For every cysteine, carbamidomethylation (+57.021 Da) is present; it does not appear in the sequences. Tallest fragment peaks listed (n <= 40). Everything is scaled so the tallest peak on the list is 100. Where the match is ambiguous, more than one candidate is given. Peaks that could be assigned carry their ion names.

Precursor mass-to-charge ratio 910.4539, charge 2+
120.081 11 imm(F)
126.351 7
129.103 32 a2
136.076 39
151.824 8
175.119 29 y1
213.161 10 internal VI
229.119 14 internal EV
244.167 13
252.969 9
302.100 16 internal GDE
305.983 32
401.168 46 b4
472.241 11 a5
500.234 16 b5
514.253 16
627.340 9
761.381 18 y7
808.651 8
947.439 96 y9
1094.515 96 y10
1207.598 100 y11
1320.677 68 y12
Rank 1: VGDEVILFGEGEVTAER (highly likely)
Monoisotopic mass: 1818.9000 Da | From protein: Alanine racemase (alr2, Q180W0) | Species: Clostridioides difficile | Measured neutral mass: 1818.893 Da | Stretches of unproven order: V1-E4, G9-E10, G11-E16

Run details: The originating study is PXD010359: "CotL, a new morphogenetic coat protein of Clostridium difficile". Source species: Clostridioides difficile 630. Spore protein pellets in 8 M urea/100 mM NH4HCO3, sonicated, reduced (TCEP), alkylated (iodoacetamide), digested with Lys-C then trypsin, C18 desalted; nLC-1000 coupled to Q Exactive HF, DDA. The protease here was trypsin. Spectra from Q Exactive HF, fragmentation method HCD.